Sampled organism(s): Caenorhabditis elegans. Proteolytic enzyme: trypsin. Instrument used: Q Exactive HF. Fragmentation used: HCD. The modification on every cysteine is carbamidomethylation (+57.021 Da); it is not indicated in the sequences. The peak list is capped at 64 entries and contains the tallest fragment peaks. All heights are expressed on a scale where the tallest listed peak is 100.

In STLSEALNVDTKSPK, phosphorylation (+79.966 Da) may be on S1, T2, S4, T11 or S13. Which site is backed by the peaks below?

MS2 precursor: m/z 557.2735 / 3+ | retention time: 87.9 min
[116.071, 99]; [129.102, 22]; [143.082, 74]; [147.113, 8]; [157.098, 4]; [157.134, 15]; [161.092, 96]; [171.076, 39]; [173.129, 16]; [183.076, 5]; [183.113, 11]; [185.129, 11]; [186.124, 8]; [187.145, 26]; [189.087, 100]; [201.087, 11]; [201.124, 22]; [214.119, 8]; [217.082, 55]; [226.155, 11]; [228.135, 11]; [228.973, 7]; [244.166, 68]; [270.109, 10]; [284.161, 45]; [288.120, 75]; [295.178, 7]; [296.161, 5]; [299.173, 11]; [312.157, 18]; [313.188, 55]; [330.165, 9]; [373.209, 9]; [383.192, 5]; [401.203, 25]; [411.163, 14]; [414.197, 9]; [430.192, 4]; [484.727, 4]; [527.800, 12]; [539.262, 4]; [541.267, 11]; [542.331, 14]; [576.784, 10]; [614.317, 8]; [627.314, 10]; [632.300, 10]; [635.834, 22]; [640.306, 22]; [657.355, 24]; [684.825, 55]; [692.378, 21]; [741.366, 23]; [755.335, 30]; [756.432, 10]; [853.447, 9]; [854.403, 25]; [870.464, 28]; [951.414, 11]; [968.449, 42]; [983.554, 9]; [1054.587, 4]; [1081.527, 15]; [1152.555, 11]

Ion(s) y3 at 411.163 and y4 at 539.262: match for S13, no match for T11. Supporting ion data: y6 at 755.335, y7 at 854.403 and y8 at 968.449. Fit: S13, not S4. What is seen for b2 at 189.087, y12++ at 684.825 and y8 at 968.449 fits S13 and does not fit T2. Site assignment: S13 (STLSEALNVDTKS(+79.97)PK).

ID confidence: 0.99
Peak identities: 189.09 (b2); 161.09 (a2); 288.12 (internal-SEA); 244.17 (y2); 217.08 (internal-SE); 313.19 (y3-H3PO4); 684.83 (y12++); 284.16 (b3-H2O); 968.45 (y8); 171.08 (b2-H2O); 755.34 (y6); 870.46 (y8-H3PO4); 401.20 (internal-LSEA); 854.40 (y7); 657.36 (y6-H3PO4); 741.37 (y13++); 635.83 (y12-H3PO4++); 640.31 (y5); 129.10 (y1-H2O); 201.12 (internal-LS); 692.38 (y13-H3PO4++); 312.16 (internal-LSE-H2O); 173.13 (internal-LS-CO); 157.13 (internal-AL-CO); 1081.53 (y9); 411.16 (y3); 542.33 (y5-H3PO4); 527.80 (y10-H3PO4++); 228.14 (internal-LN); 951.41 (y8-NH3); 299.17 (internal-ALN); 1152.56 (y10); 183.11 (internal-LS-H2O); 226.16 (y2-H2O); 541.27 (y9++); 185.13 (internal-AL); 201.09 (internal-EA); 576.78 (y10++); 756.43 (y7-H3PO4); 632.30 (y11-H2O++); 270.11 (internal-SEA-H2O); 330.17 (internal-LSE); 983.55 (y9-H3PO4); 147.11 (y1); 186.12 (internal-NV-CO); 214.12 (internal-NV); 183.08 (internal-EA-H2O); 1054.59 (y10-H3PO4); 157.10 (y3-H3PO4++); 430.19 (internal-NVDT); 484.73 (y8++); 539.26 (y4)